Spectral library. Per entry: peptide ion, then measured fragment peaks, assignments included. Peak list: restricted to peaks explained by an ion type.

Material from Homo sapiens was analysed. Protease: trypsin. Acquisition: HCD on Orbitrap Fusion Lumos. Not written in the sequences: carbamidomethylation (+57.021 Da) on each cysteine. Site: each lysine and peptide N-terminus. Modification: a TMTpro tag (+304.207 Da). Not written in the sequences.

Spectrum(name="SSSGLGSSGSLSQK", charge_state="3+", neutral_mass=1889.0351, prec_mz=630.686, moz=[1293.663, 1224.640, 1111.555, 1093.544, 1083.559, 1024.523, 1010.580, 1006.512, 967.501, 949.491, 939.505, 923.548, 905.537, 880.470, 866.527, 862.459, 852.475, 793.438, 779.495, 762.470, 736.416, 708.422, 666.411, 649.385, 648.400, 623.332, 605.322, 579.379, 566.310, 562.352, 561.368, 548.300, 479.278, 451.320, 392.247, 345.177, 333.709, 325.196, 305.214, 290.193, 281.679, 232.092, 216.098, 214.082, 201.123, 173.128, 145.061], I=[22, 18, 181, 336, 53, 105, 28, 33, 120, 51, 22, 80, 23, 245, 66, 101, 41, 401, 163, 18, 469, 103, 1000, 70, 56, 483, 52, 383, 85, 168, 51, 19, 46, 732, 43, 22, 40, 43, 59, 37, 56, 45, 48, 124, 57, 59, 51], ion=["b(12)-H2O", "b(11)", "b(10)", "b(10)-H2O", "a(10)", "b(9)", "y(7)", "b(9)-H2O", "b(8)", "b(8)-H2O", "a(8)", "y(6)", "y(6)-H2O", "b(7)", "y(5)", "b(7)-H2O", "a(7)", "b(6)", "y(4)", "y(4)-NH3", "b(5)", "a(5)", "y(3)", "y(3)-NH3", "y(3)-H2O", "b(4)", "b(4)-H2O", "y(2)", "b(3)", "y(2)-NH3", "y(2)-H2O", "b(3)-H2O", "b(2)", "y(1)", "b(1)", "internal SSGL", "y(3)^2", "y(3)-NH3^2", "cleaved tag", "y(2)^2", "y(2)-NH3^2", "internal SSG", "internal SQ", "internal SSG-H2O", "internal SL", "internal SL-CO", "internal SG"])
Confidence: almost certain

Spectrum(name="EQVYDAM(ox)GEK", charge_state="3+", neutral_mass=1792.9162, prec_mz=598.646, moz=[1133.547, 1069.547, 1010.512, 982.516, 970.484, 939.475, 906.485, 855.457, 824.448, 807.422, 796.453, 791.459, 784.420, 720.422, 661.385, 644.359, 643.374, 637.385, 633.390, 619.374, 580.363, 577.314, 562.352, 562.316, 544.306, 534.321, 451.320, 434.258, 406.262, 392.714, 391.128, 384.201, 378.166, 360.714, 350.135, 334.107, 305.214, 281.680, 279.097, 276.101, 251.103, 219.080, 205.064, 187.071, 177.069, 159.076, 136.076], I=[10, 19, 182, 19, 36, 459, 56, 29, 132, 10, 39, 59, 80, 129, 1000, 66, 35, 870, 141, 63, 196, 59, 32, 828, 17, 48, 574, 220, 15, 55, 11, 13, 60, 86, 82, 77, 77, 28, 272, 20, 25, 38, 58, 25, 17, 30, 483], ion=["y(7)", "y(7)-CH4SO", "b(6)", "a(6)", "y(6)", "b(5)", "y(6)-CH4SO", "y(5)", "b(4)", "b(4)-NH3", "a(4)", "y(5)-CH4SO", "y(4)", "y(4)-CH4SO", "b(3)", "b(3)-NH3", "b(3)-H2O", "y(3)", "a(3)", "y(3)-H2O", "y(2)", "p-CH4SO^3", "y(2)-H2O", "b(2)", "b(2)-H2O", "a(2)", "y(1)", "b(1)", "a(1)", "y(4)^2", "internal DAM(ox)G", "y(4)-NH3^2", "internal VYD", "y(4)-CH4SO^2", "internal YDA", "internal DAM(ox)", "cleaved tag", "y(2)-H2O^2", "internal YD", "internal AM(ox)G", "internal YD-CO", "internal AM(ox)", "internal M(ox)G", "internal DA", "internal M(ox)G-CO", "internal DA-CO", "immonium Y"])
Confidence: almost certain

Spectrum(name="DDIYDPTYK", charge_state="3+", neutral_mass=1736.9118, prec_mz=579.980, moz=[1124.538, 1106.530, 927.511, 926.442, 909.500, 908.432, 812.483, 811.415, 794.473, 783.419, 715.431, 697.420, 648.352, 630.342, 620.358, 614.383, 535.268, 451.320, 420.242, 406.746, 397.740, 358.220, 349.214, 314.135, 307.695, 305.215, 296.124, 279.098, 251.103, 213.087, 199.108, 185.092, 181.097, 171.113, 136.076], I=[16, 61, 25, 941, 16, 16, 258, 240, 69, 73, 399, 56, 909, 14, 95, 822, 1000, 848, 99, 186, 21, 12, 13, 43, 47, 76, 76, 170, 24, 32, 143, 49, 73, 219, 844], ion=["b(7)", "b(7)-H2O", "y(5)", "b(5)", "y(5)-H2O", "b(5)-H2O", "y(4)", "b(4)", "y(4)-H2O", "a(4)", "y(3)", "y(3)-H2O", "b(3)", "b(3)-H2O", "a(3)", "y(2)", "b(2)", "y(1)", "b(1)", "y(4)^2", "y(4)-H2O^2", "y(3)^2", "y(3)-H2O^2", "internal DPT", "y(2)^2", "cleaved tag", "internal DPT-H2O", "internal YD", "internal YD-CO", "internal DP", "internal PT", "internal DP-CO", "internal PT-H2O", "internal PT-CO", "immonium Y"])
Confidence: almost certain

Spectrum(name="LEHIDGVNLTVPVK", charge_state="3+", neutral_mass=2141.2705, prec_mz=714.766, moz=[1379.770, 1378.761, 1182.645, 1069.603, 1068.600, 969.529, 912.510, 847.557, 797.484, 769.489, 746.509, 690.387, 689.886, 684.400, 648.367, 647.441, 591.826, 582.820, 550.389, 547.341, 534.804, 485.270, 456.759, 451.320, 418.298, 399.245, 342.704, 324.224, 305.214, 197.128, 169.134, 110.071], I=[23, 22, 25, 53, 52, 43, 56, 65, 52, 22, 103, 309, 275, 186, 132, 1000, 416, 64, 112, 127, 219, 392, 160, 315, 23, 72, 195, 104, 24, 22, 45, 52], ion=["b(10)-H2O+i", "b(10)-H2O", "b(8)", "b(7)+i", "b(7)", "b(6)", "b(5)", "y(5)", "b(4)", "a(4)", "y(4)", "b(10)-H2O^2+i", "b(10)-H2O^2", "b(3)", "b(9)^2", "y(3)", "b(8)^2", "b(8)-H2O^2", "y(2)", "b(2)", "b(7)^2", "b(6)^2", "b(5)^2", "y(1)", "b(1)", "b(4)^2", "b(3)^2", "y(3)^2", "cleaved tag", "internal VP", "internal VP-CO", "immonium H"])
Confidence: almost certain

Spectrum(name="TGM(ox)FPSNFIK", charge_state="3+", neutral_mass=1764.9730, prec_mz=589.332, moz=[1056.516, 1055.515, 991.519, 941.469, 912.546, 895.523, 825.515, 757.387, 729.392, 711.472, 693.389, 610.319, 564.404, 546.321, 463.283, 451.320, 446.203, 406.262, 305.214, 299.134, 281.124, 262.118, 234.123, 185.092, 167.081, 157.097, 120.081], I=[49, 39, 18, 17, 63, 33, 47, 496, 165, 134, 155, 553, 533, 159, 223, 1000, 85, 57, 65, 153, 97, 33, 49, 91, 40, 90, 494], ion=["b(7)+i", "b(7)", "b(7)-CH4SO", "b(6)", "y(5)", "y(5)-NH3", "y(4)", "b(4)", "a(4)", "y(3)", "b(4)-CH4SO", "b(3)", "y(2)", "b(3)-CH4SO", "b(2)", "y(1)", "internal FPSN", "b(1)", "cleaved tag", "internal PSN", "internal PSN-H2O", "internal NF", "internal NF-CO", "internal PS", "internal PS-H2O", "internal PS-CO", "immonium F"])
Confidence: almost certain

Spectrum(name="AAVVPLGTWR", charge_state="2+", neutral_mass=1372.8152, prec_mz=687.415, moz=[1013.631, 998.577, 995.620, 927.540, 912.583, 855.562, 828.472, 811.446, 729.404, 712.377, 678.410, 645.426, 632.352, 617.431, 555.293, 546.357, 519.267, 518.362, 502.241, 462.246, 447.289, 445.220, 419.294, 376.252, 369.213, 361.198, 348.257, 344.172, 305.214, 268.165, 175.119, 159.092, 158.092], I=[107, 539, 42, 274, 88, 88, 278, 69, 552, 401, 99, 1000, 23, 43, 39, 657, 83, 71, 83, 28, 324, 44, 28, 389, 84, 108, 110, 183, 98, 73, 332, 162, 48], ion=["b(8)", "y(9)", "b(8)-H2O", "y(8)", "b(7)", "b(6)", "y(7)", "y(7)-NH3", "y(6)", "y(6)-NH3", "p-H2O^2", "b(4)", "y(5)", "a(4)", "internal PLGTW", "b(3)", "y(4)", "a(3)", "y(4)-NH3", "y(3)", "b(2)", "y(3)-NH3", "a(2)", "b(1)", "internal PLGT", "y(2)", "a(1)", "y(2)-NH3", "cleaved tag", "internal PLG", "y(1)", "immonium W", "y(1)-NH3"])
Confidence: almost certain